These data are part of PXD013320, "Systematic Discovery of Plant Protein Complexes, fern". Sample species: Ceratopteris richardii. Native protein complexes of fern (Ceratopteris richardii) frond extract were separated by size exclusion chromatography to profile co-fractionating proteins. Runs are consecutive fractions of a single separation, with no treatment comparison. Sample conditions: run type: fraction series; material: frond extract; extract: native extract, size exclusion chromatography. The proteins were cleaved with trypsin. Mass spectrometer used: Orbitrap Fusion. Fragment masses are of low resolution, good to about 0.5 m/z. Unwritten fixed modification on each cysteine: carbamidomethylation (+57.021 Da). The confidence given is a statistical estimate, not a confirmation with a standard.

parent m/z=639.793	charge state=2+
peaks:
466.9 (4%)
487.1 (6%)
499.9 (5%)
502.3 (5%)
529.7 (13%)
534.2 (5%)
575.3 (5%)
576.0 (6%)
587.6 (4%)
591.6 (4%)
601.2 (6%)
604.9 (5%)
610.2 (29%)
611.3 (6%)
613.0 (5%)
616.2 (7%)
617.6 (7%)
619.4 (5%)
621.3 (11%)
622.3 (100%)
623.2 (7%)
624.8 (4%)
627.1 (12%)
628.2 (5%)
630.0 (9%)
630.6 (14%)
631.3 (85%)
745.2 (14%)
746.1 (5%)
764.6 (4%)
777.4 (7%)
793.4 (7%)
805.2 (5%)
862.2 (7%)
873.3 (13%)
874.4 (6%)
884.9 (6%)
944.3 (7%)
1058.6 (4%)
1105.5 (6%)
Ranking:
1) DSADLADETSVR | possible
2) KM(ox)EEEQAQNR | unlikely
More than one peptide fits the precursor and some of the fragments.
Ions assigned, assuming the first: 502.3 [b(5)] | 529.7 [y(10)-H2O++] | 630.6 [parent-H2O++] | 777.4 [y(7)] | 873.3 [y(8)-NH3] | 874.4 [y(8)-NH3 isotope] | 1058.6 [y(10)-H2O]